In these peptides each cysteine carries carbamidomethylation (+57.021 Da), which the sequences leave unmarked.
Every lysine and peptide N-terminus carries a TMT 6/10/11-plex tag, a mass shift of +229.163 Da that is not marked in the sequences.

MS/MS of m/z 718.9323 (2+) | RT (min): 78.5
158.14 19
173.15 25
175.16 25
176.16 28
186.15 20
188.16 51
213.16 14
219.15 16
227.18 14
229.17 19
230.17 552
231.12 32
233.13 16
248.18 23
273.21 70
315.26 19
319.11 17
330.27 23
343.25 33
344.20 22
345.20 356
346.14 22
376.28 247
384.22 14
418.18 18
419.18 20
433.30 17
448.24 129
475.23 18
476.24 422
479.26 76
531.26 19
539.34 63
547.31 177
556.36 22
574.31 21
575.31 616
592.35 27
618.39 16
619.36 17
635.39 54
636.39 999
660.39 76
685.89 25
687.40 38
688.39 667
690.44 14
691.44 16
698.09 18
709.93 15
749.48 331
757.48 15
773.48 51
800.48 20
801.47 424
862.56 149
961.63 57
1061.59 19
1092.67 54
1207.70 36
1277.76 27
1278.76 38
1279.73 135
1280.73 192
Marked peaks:
y1 +K: 376.28
y2 +Y: 539.34
y3 +P: 636.39
y4 +L: 749.48
y5 +I: 862.56
y6 +V: 961.63
y7 +M: 1092.67
b1 +D: 345.20
b2 +M: 476.24
b3 +V: 575.31
b4 +I: 688.39
b5 +L: 801.47
b7 +PY: 1061.59
y3-H2O: 618.39
y3-NH3: 619.36
a2: 448.24
a3: 547.31
a4: 660.39
a5: 773.48
prec-H2O 2+: 709.93
internal VI: 213.16
internal IL: 227.18
internal MV: 231.12
internal MVI: 344.20
intact tag: 230.17
Likeliest peptide: DMVILPYK (0.99)
Chemical formula: C62[13C]8H115N11[15N]2O16S; Calculated monoisotopic mass: 1435.8515 Da; Precursor mass error: -1.0 ppm; Intensity explained: 81%; Backbone bonds with an ion: 7 of 7

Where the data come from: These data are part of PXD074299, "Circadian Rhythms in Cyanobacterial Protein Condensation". The biological source of the sample is Synechococcus elongatus PCC 7942 = FACHB-805. Recorded for this sample: strain: PCC 7942; time: dusk; extract: insoluble pellet fraction. The digesting enzyme was trypsin. The mass spectrometer used was Orbitrap Fusion Lumos, with HCD as the fragmentation method.